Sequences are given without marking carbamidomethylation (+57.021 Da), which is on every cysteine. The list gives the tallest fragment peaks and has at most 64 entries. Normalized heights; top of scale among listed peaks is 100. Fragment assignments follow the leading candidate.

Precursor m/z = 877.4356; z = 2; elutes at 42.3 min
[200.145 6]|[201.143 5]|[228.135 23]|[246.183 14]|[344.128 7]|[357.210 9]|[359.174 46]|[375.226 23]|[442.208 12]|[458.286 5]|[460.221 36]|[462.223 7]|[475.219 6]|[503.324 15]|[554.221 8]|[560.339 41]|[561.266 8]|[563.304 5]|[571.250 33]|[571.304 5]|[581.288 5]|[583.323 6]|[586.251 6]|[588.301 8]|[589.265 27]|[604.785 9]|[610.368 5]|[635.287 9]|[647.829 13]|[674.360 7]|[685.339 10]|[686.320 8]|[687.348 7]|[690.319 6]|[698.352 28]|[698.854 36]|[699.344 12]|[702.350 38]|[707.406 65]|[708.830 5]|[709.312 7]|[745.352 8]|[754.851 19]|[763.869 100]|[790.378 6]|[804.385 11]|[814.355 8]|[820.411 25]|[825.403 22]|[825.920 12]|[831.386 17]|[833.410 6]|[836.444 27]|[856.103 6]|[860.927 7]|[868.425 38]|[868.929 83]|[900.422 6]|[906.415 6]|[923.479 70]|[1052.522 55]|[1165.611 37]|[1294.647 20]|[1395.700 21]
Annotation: [(246.183, "y2 +VK"), (375.226, "y3 +E"), (503.324, "y4 +K"), (560.339, "y5 +G"), (707.406, "y6 +F"), (836.444, "y7 +E"), (923.479, "y8 +S"), (1052.522, "y9 +E"), (1165.611, "y10 +L"), (1294.647, "y11 +E"), (647.829, "y11²⁺"), (1395.700, "y12 +T"), (698.352, "y12²⁺"), (763.869, "y13²⁺ +M"), (820.411, "y14²⁺ +I"), (228.135, "b2 +NI"), (359.174, "b3 +M"), (460.221, "b4 +T"), (589.265, "b5 +E"), (702.350, "b6 +L"), (831.386, "b7 +E"), (690.319, "b12²⁺"), (754.851, "b13²⁺ +E"), (804.385, "b14²⁺ +V"), (357.210, "y3-H2O"), (442.208, "b4-H2O"), (571.250, "b5-H2O"), (814.355, "b7-NH3"), (900.422, "b8-H2O"), (561.266, "a5"), (868.425, "p-H2O²⁺"), (868.929, "p-NH3²⁺"), (475.219, "internal-IMTE"), (698.854, "y12²⁺ M+1")]
Peptide call: NIMTELESEFGKEVK, probability 99%
Elemental formula: C76H124N18O27S
Theoretical neutral mass: 1752.8604 Da
Mass error: -2.1 ppm
Matched intensity: 82%
Backbone bonds with an ion: 14 of 14
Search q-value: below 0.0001
Protein match: ACT_7 domain containing protein (BB050_01407, A0A1G5BJH3)
Precursor neutral mass: 1752.857 Da

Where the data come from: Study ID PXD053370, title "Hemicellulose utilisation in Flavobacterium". The sample analysed here came from Flavobacterium sp. F52. Experimental condition: material: whole cells; medium: minimal A medium with glucose. Proteolysis: trypsin. The mass spectrometer used for acquisition was Orbitrap Fusion.